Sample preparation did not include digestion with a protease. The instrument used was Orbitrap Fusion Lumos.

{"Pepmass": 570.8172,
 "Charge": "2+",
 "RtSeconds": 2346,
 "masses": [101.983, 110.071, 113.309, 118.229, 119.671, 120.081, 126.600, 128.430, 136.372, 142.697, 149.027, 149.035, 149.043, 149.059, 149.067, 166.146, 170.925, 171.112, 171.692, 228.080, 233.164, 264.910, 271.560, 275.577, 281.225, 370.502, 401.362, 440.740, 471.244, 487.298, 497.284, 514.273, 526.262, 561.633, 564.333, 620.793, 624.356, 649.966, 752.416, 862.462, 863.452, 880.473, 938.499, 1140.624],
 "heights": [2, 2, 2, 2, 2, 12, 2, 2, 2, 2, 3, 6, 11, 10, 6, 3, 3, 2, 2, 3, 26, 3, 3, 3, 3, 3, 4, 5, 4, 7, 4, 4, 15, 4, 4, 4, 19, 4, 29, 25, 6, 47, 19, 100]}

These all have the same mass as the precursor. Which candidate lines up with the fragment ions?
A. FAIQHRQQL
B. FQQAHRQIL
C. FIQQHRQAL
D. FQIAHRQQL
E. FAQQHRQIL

C fits best. b and y ion matches: 1 for A, 1 for B, 7 for C, 2 for D and 1 for E.

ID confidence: 0.99
Peak identities:
y4: 487.298
y5: 624.356
y6: 752.416
y7: 880.473
y7++: 440.740
y8++: 497.284
b7: 938.499
y7-NH3: 863.452
a2: 233.164
p: 1140.624
imm H: 110.071
imm F: 120.081